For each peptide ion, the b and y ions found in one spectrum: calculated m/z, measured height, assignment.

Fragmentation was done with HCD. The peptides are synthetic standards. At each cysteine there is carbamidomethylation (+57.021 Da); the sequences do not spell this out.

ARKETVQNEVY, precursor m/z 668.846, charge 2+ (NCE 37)
182.081	79	y1
228.146	18	b2
281.150	44	y2
343.203	7	b6++
356.240	15	b3
407.233	22	b7++
464.254	48	b8++
485.283	38	b4
528.775	66	b9++
586.331	41	b5
685.399	63	b6
813.458	100	b7
927.501	61	b8
1056.543	93	b9

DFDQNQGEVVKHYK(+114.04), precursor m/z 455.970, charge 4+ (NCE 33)
131.081	4	y1++
261.156	77	y1
263.103	100	b2
378.130	46	b3
394.724	29	y5++
424.219	82	y2
444.259	39	y6++
506.188	16	b4
508.780	82	y7++
537.291	81	y8++
561.278	78	y3
569.281	7	y13+++
601.320	24	y9++
620.231	20	b5
658.341	29	y10++
689.373	69	y4
788.441	59	y5
887.510	30	y6
1016.552	16	y7
1073.574	18	y8

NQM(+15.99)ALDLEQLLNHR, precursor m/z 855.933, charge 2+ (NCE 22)
175.119	41	y1
243.109	45	b2
312.178	48	y2
390.144	38	b3
426.221	100	y3
461.181	60	b4
539.305	50	y4
574.265	44	b5
652.389	30	y5
689.292	54	b6
734.882	60	y12++
780.448	57	y6
798.912	27	y13++
802.376	23	b7
909.490	55	y7
931.419	19	b8
1022.574	70	y8
1059.478	13	b9
1137.601	77	y9
1172.562	25	b10
1250.685	40	y10
1285.646	26	b11
1321.722	37	y11
1399.689	14	b12
1468.758	18	y12
1536.748	15	b13

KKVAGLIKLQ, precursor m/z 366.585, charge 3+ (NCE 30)
129.102	100	b2++
147.076	31	y1
251.173	11	y4++
257.197	5	b2
260.160	55	y2
307.715	4	y5++
356.266	7	b3
388.255	82	y3
427.303	6	b4
484.324	15	b5
485.326	6	y9++
501.340	90	y4
597.408	15	b6
614.424	4	y5
671.445	5	y6
710.492	6	b7

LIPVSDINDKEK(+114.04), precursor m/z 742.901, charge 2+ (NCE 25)
227.175	3	b2
261.156	2	y1
518.293	1	y3
629.817	100	y10++
686.359	1	y11++
747.363	3	y5
860.447	2	y6
975.474	3	y7
1062.506	11	y8
1161.575	1	y9
1258.627	12	y10

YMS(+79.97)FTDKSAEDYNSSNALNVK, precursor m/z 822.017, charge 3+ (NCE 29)
147.113	24	y1
246.181	21	y2
295.111	29	b2
360.224	42	y3
462.109	14	b3
473.308	30	y4
544.345	22	y5
658.388	37	y6
678.247	20	b11++
745.420	64	y7
820.400	10	y15++
832.452	100	y8
928.437	13	y17++
946.495	71	y9
1001.971	12	y18++
1109.559	16	y10
1224.585	12	y11

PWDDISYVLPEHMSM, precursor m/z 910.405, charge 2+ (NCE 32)
284.139	44	b2
399.166	41	b3
505.190	30	y4
514.193	100	b4
627.277	24	b5
714.309	12	b6
726.843	6	b12++
731.285	91	y6
844.369	39	y7
877.373	9	b7
943.438	9	y8
976.441	19	b8
1089.525	8	b9
1106.501	10	y9
1193.533	23	y10
1421.644	6	y12
1536.671	12	y13